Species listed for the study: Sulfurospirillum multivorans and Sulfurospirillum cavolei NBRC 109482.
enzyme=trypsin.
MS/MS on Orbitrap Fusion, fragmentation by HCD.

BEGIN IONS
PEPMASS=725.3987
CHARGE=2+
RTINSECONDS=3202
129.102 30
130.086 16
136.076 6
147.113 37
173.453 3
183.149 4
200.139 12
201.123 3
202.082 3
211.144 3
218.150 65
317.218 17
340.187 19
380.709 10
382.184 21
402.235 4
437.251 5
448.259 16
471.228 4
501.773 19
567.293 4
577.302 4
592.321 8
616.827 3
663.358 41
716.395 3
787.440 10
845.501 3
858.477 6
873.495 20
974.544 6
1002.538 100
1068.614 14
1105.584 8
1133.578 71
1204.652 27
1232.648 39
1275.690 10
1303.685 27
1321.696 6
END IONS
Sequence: AN[-17.0265]GRPIAPLEMVAK 0.70 / none of these 0.30
Matched peaks: 147.113 -> y1 +K; 218.150 -> y2 +A; 317.218 -> y3 +V; 448.259 -> y4 +M; 577.302 -> y5 +E; 787.440 -> y7 +PL; 858.477 -> y8 +A; 1068.614 -> y10 +PI; 382.184 -> b4; 592.321 -> b6 +PI; 663.358 -> b7 +A; 380.709 -> b8 2+ +P; 873.495 -> b9 +L; 437.251 -> b9 2+; 1002.538 -> b10 +E; 501.773 -> b10 2+; 1133.578 -> b11 +M; 567.293 -> b11 2+; 1232.648 -> b12 +V; 616.827 -> b12 2+; 1303.685 -> b13 +A; 129.102 -> y1-H2O; 130.086 -> y1-NH3; 200.139 -> y2-H2O; 201.123 -> y2-NH3; 845.501 -> a9; 974.544 -> a10; 1105.584 -> a11; 1204.652 -> a12; 1275.690 -> a13; 716.395 -> prec-H2O 2+; 183.149 -> internal-PI-CO; 211.144 -> internal-PI; 340.187 -> internal-PLE; 471.228 -> internal-PLEM